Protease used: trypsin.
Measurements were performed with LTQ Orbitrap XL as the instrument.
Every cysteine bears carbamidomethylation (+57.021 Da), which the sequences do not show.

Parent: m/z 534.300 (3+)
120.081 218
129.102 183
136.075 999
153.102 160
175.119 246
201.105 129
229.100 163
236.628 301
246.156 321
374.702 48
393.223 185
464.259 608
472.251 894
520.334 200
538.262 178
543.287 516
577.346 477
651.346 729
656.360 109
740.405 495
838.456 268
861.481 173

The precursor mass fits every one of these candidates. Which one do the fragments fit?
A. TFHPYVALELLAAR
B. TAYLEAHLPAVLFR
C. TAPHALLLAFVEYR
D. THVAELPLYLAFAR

Pick D, THVAELPLYLAFAR.

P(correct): 99%
Marked peaks: 120.081 immonium F | 136.075 immonium Y | 175.119 y1 | 246.156 y2 | 374.702 b7^2 | 393.223 y3 | 464.259 y4 | 538.262 b5 | 577.346 y5 | 651.346 b6 | 740.405 y6 | 861.481 b8